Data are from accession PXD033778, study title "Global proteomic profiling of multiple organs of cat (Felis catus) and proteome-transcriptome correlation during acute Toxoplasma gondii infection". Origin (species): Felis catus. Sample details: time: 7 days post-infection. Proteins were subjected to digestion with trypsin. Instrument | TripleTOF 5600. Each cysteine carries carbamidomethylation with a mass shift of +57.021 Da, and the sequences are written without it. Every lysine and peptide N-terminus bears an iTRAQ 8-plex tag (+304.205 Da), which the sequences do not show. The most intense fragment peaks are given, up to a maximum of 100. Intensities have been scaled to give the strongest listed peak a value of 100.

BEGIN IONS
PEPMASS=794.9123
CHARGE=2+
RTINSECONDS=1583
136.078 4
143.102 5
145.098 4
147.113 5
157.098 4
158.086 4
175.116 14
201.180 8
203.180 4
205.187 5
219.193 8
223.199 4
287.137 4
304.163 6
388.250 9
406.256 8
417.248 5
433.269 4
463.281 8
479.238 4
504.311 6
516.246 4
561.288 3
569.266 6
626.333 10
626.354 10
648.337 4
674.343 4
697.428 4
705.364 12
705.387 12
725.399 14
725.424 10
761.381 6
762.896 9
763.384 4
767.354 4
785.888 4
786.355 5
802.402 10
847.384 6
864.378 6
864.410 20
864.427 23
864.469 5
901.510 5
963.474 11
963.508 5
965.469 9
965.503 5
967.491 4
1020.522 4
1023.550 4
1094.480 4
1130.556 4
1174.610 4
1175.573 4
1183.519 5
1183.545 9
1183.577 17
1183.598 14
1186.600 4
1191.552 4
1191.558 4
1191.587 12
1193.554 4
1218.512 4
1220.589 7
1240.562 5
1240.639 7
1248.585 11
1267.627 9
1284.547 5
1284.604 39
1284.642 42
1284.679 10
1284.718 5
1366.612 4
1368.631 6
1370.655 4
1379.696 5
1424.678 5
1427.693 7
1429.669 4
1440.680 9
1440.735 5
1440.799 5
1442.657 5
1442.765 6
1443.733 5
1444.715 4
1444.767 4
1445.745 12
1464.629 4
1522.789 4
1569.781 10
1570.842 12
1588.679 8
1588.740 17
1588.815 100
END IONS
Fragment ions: 175.116 (y1); 304.163 (y2); 767.354 (y6); 864.427 (y7); 963.474 (y8); 1183.577 (y10); 406.256 (b1); 463.281 (b2); 626.354 (b3); 725.424 (b4); 1023.550 (b7); 1186.600 (b8); 287.137 (y2-NH3); 847.384 (y7-NH3); 136.078 (imm(Y))
Possible peptides: {"TGYVPSNYVER": 0.99}
Mods: only the fixed ones; Theoretical neutral mass: 1587.8200 Da; Mass error: -6.2 ppm; Intensity explained: 16%; From protein: Cytoplasmic protein (NCK2, A0ABI7W3V6); Location: 48-58; Neutral mass: 1587.810 Da